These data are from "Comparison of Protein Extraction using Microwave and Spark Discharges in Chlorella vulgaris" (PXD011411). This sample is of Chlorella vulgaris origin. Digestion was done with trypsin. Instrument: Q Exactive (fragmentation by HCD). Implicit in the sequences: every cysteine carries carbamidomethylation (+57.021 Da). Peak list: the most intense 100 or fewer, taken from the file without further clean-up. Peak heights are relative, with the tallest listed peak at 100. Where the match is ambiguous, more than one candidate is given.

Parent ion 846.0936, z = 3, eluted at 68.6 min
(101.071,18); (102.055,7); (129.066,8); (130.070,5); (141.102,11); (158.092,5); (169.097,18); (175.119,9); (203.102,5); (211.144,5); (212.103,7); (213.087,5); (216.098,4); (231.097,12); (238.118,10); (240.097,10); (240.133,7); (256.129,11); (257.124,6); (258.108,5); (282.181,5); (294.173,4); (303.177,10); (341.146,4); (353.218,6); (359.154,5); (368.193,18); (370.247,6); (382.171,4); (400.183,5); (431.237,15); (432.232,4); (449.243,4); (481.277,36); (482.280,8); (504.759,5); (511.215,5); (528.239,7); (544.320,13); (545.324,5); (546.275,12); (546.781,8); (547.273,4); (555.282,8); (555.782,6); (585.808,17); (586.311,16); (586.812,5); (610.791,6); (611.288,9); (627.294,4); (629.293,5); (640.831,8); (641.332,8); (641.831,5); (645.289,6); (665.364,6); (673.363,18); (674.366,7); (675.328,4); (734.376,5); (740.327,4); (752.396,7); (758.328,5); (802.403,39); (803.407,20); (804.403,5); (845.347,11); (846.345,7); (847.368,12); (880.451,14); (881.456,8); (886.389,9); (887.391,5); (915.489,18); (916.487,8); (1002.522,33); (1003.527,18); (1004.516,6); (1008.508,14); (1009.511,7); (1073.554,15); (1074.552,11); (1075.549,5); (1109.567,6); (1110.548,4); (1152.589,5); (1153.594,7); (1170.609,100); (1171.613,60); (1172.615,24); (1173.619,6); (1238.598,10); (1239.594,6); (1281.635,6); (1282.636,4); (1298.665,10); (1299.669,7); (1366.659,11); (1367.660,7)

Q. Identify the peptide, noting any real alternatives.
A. LPAAQPSSQQTEQPASIEEIQQR, firm, 98%

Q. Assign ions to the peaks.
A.
m/z 175.12: y1 +R
m/z 303.18: y2 +Q
m/z 431.24: y3 +Q
m/z 544.32: y4 +I
m/z 673.36: y5 +E
m/z 802.40: y6 +E
m/z 915.49: y7 +I
m/z 1002.52: y8 +S
m/z 1073.55: y9 +A
m/z 1170.61: y10 +P
m/z 585.81: y10++
m/z 1298.67: y11 +Q
m/z 211.14: b2 +LP
m/z 282.18: b3 +A
m/z 353.22: b4 +A
m/z 481.28: b5 +Q
m/z 665.36: b7 +PS
m/z 752.40: b8 +S
m/z 880.45: b9 +Q
m/z 1008.51: b10 +Q
m/z 1109.57: b11 +T
m/z 1238.60: b12 +E
m/z 1366.66: b13 +Q
m/z 158.09: y1-NH3
m/z 449.24: y7-H2O++
m/z 1152.59: y10-H2O
m/z 1153.59: y10-NH3
m/z 1281.64: y11-NH3
m/z 640.83: y11-H2O++
m/z 641.33: y11-NH3++
m/z 734.38: b8-H2O
m/z 141.10: int(PA-CO)
m/z 169.10: int(PA)
m/z 203.10: int(TE-CO)
m/z 213.09: int(TE-H2O)
m/z 216.10: int(SQ)
m/z 231.10: int(TE)
m/z 238.12: int(PAS-H2O)
m/z 240.10: int(EQ-H2O)
m/z 240.13: int(PAA)
m/z 256.13: int(PAS)
m/z 257.12: int(QQ)
m/z 258.11: int(EQ)
m/z 341.15: int(QTE-H2O)
m/z 359.15: int(QTE)
m/z 368.19: int(PAAQ)
m/z 400.18: int(QPSS)
m/z 528.24: int(PSSQQ)
m/z 627.29: int(PASIEE)
m/z 101.07: immonium Q
m/z 102.06: immonium E
m/z 482.28: b5 iso1
m/z 545.32: y4 iso1
m/z 586.31: y10++ iso1
m/z 586.81: y10++ iso2
m/z 641.83: y11-NH3++ iso1
m/z 674.37: y5 iso1
m/z 803.41: y6 iso1
m/z 804.40: y6 iso2
m/z 881.46: b9 iso1
m/z 916.49: y7 iso1
m/z 1003.53: y8 iso1
m/z 1009.51: b10 iso1
m/z 1074.55: y9 iso1
m/z 1075.55: y9 iso2
m/z 1171.61: y10 iso1
m/z 1172.62: y10 iso2
m/z 1173.62: y10 iso3
m/z 1239.59: b12 iso1
m/z 1282.64: y11-NH3 iso1
m/z 1299.67: y11 iso1
m/z 1367.66: b13 iso1

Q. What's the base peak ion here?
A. For m/z 1170.609, the assignment is y10: the last 10 residues (PASIEEIQQR), charge 1+.

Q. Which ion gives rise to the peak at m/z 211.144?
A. m/z 211.144 is identified as b2, representing the first 2 residues (LP), charge 1+.

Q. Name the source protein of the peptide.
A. Preprotein translocase subunit SecE (D9Q98_006550, A0A9D4TKF0), residues 32 to 54.

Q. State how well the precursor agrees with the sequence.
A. Theoretical m/z = 846.0928, thus error = +1.0 ppm.